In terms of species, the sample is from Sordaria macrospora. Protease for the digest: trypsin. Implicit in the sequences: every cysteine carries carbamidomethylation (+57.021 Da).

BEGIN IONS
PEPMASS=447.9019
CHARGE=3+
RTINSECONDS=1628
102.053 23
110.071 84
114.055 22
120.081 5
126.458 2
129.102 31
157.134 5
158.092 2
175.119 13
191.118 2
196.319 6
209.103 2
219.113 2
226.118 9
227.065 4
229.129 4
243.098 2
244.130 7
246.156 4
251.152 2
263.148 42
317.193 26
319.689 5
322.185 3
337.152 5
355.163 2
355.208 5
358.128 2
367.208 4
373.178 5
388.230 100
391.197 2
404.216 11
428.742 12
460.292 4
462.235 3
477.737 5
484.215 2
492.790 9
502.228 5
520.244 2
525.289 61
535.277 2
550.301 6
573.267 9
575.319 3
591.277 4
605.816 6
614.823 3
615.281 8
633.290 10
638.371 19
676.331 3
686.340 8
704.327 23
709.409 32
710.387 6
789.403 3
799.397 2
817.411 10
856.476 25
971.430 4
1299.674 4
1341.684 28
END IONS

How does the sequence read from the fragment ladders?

In neutral form, the 3+ precursor at m/z 447.9019 has a mass of 1340.684 Da.

Starting from water plus a proton (19.018), the y series reads from the C-terminus:
y1 175.119: +156.101 = R
y2 246.156: +71.037 = A
y3 317.193: +71.037 = A
y4 388.230: +71.037 = A
y5 525.289: +137.059 = H
y6 638.371: +113.082 = L/I
y7 709.409: +71.038 = A
y8 856.476: +147.067 = F
Last y ion to MH+: 485.22 = a stretch of undetermined residues

The b series is read from the N-terminus and starts from a proton (1.007):
b1 114.055: +113.048 = A with the terminal +42.01
b2 243.098: +129.043 = E
b3 358.128: +115.030 = D
b5 633.290: +275.162 = a gap (could be F + K, in either order)
b6 704.327: +71.037 = A
b7 817.411: +113.084 = L/I

Given the precursor mass, the b ion at 358.128 and the y ion at 856.476 break bonds that are 128.09 apart: K

So the match is [Acetyl]-AEDKFAIHAAAR, and its mass works out to 1340.684 Da. The steps do not tell L from I, so the letters chosen there are not shown by the ladders.

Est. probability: 99%
Ions assigned: 110.071 is immonium H | 114.055 is b1 | 120.081 is immonium F | 158.092 is y1-NH3 | 175.119 is y1 | 191.118 is int(FA-CO) | 209.103 is int(HA) | 219.113 is int(FA) | 229.129 is y2-NH3 | 243.098 is b2 | 244.130 is int(DK) | 246.156 is y2 | 251.152 is int(IH) | 263.148 is y5++ | 317.193 is y3 | 319.689 is y6++ | 322.185 is int(AIH) | 355.208 is y7++ | 358.128 is b3 | 367.208 is y10+++ | 388.230 is y4 | 391.197 is int(DKF) | 428.742 is y8++ | 460.292 is int(KFAI) | 462.235 is int(DKFA) | 477.737 is b8++ | 492.790 is y9++ | 520.244 is int(EDKF) | 525.289 is y5 | 550.301 is y10++ | 605.816 is y11-H2O++ | 614.823 is y11++ | 615.281 is b5-H2O | 633.290 is b5 | 638.371 is y6 | 676.331 is a6 | 704.327 is b6 | 709.409 is y7 | 799.397 is b7-H2O | 817.411 is b7 | 856.476 is y8 | 1341.684 is prec